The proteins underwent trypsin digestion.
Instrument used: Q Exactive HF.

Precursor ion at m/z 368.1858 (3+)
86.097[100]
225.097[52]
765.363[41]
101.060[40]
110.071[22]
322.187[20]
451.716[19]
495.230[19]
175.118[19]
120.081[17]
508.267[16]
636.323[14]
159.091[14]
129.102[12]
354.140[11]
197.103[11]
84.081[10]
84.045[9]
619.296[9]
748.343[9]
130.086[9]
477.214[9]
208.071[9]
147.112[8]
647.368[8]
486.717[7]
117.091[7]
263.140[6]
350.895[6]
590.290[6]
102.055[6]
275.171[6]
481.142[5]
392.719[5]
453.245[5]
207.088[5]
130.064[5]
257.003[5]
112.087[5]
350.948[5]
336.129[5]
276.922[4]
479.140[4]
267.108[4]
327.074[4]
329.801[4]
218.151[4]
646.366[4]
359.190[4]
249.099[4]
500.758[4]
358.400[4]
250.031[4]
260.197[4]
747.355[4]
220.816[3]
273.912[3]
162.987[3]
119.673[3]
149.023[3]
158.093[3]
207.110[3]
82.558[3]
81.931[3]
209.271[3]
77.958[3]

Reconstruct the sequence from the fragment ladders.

Given a precursor m/z of 368.1858 and a charge of 3+, the neutral mass equals 1101.536 Da.

y series from the C-terminal end, starting value H2O + H+ (19.018):
y1 175.118: +156.100 = R
y2 322.187: +147.069 = F
y3 508.267: +186.080 = W
y4 636.323: +128.056 = Q
y5 765.363: +129.040 = E
From the final y ion to the full peptide (MH+): 337.18 = a stretch that the mass alone does not identify

These singly charged ions give only part of the sequence: (337.18 Da)EQWFR.

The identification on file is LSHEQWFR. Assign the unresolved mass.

The gap of 337.18 is LSH, calculated 337.175.
The peptide's calculated mass is 1101.536 Da.

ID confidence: very strong, 99%
Peak labels: y1 = 175.12 | y2 = 322.19 | y3 = 508.27 | y4 = 636.32 | y5 = 765.36 | y6²⁺ = 451.72 | y7²⁺ = 495.23 | y1-NH3 = 158.09 | y4-NH3 = 619.30 | y5-H2O = 747.36 | y5-NH3 = 748.34 | y7-NH3²⁺ = 486.72 | int. SH-CO = 197.10 | int. SH-H2O = 207.09 | int. SH = 225.10 | int. HE-H2O = 249.10 | int. HE = 267.11 | int. SHE-H2O = 336.13 | int. SHE = 354.14 | imm. E-H2O = 84.05 | imm. L/I = 86.10 | imm. E = 102.06 | imm. H = 110.07 | imm. R-NH3 = 112.09 | imm. F = 120.08 | imm. W = 159.09